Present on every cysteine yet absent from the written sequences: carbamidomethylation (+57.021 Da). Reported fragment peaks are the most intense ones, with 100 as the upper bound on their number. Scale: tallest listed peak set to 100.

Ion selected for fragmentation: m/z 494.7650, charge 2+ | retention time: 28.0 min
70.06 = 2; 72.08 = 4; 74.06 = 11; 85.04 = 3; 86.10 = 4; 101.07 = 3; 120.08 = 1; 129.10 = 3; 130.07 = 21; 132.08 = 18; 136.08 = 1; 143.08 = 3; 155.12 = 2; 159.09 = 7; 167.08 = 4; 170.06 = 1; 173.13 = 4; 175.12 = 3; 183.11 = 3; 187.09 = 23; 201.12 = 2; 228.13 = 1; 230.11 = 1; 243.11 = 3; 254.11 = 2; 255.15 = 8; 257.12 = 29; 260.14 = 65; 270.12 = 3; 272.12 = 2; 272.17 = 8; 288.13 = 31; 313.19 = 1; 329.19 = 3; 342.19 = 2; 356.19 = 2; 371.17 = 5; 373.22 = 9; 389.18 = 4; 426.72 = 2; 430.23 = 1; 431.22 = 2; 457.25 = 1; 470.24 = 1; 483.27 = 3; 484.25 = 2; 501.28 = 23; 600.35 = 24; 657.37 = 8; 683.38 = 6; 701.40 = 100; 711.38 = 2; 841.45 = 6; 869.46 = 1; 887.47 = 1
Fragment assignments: {"y6": 701.40, "a2": 260.14, "b2": 288.13, "y5": 600.35, "y4": 501.28, "a1": 74.06, "y3": 373.22, "y2": 272.17, "y2-17": 255.15, "imm. W": 159.09, "y6-18": 683.38, "b3-18": 371.17, "b3": 389.18, "imm. V": 72.08, "int TV-28": 173.13, "y4-18": 483.27, "y1": 175.12, "b2-18": 270.12, "int TV-18": 183.11, "imm. Q": 101.07, "y4-17": 484.25, "int TV": 201.12, "y3-17": 356.19, "y6-18(2+)": 342.19, "imm. P": 70.06, "y7": 887.47, "int QT": 230.11, "b4-18": 470.24, "int TVQT": 430.23, "y7-18": 869.46, "int VQ": 228.13}
Ranked matches:
1) TWTVQTPR - very high, 99%
Formula: C44H69N13O13
Theoretical neutral mass: 987.5138 Da
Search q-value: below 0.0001
Organism: Sordaria macrospora
Observed mass: 987.515 Da
Order not shown by the fragments: none

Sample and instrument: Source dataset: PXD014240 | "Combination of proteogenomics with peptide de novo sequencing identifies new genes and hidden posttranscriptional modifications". Origin (species): Sordaria macrospora. Conditions of this sample: strain: R19027 (wild type); genotype: wild type; genome: PRJNA391581; material: mycelium; time: 7 days; medium: BMM liquid medium; method: trypsin digestion, pH 8. The sample was digested using trypsin.